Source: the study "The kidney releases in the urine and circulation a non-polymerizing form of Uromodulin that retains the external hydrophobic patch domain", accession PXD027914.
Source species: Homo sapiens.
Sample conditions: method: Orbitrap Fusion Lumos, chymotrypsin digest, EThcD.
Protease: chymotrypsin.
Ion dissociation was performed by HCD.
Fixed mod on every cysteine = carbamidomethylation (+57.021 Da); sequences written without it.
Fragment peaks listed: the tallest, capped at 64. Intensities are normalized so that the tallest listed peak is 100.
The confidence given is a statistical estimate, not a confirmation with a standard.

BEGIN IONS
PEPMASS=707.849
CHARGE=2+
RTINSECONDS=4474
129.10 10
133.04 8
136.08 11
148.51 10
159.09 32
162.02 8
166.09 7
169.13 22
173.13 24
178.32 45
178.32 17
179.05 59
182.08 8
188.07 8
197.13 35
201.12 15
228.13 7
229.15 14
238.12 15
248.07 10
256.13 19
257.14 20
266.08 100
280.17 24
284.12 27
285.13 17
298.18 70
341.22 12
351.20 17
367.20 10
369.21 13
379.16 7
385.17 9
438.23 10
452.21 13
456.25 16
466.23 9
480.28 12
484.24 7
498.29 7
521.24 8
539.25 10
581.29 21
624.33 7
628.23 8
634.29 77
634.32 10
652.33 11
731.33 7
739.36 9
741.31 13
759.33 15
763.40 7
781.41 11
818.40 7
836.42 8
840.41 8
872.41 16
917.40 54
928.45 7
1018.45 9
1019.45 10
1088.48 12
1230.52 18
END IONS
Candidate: SLPVTPGEPASISC (0.99)
PTMs: only the fixed ones | Calculated monoisotopic mass: 1413.6810 Da | Explained intensity: 61% | Specificity: one end was not made by the enzyme | Residues the ladder does not order: S1-L2, P6-E8, P9-S11
Identified fragments: 133.04 imm C(cam), 169.13 internal PV-CO, 173.13 a2, 179.05 y1, 197.13 internal PV, 201.12 b2, 238.12 internal TPG-H2O, 248.07 y2-H2O, 256.13 internal TPG, 266.08 y2, 280.17 b3-H2O, 284.12 internal PGE, 298.18 b3, 369.21 internal PASI, 379.16 y3, 385.17 internal TPGE, 452.21 internal PGEPA, 456.25 internal PASIS, 480.28 b5-H2O, 498.29 b5, 539.25 internal PGEPAS, 581.29 internal PVTPGE, 634.29 y6, 763.40 b8-H2O, 781.41 b8, 917.40 y9, 1018.45 y10, 1019.45 y10+i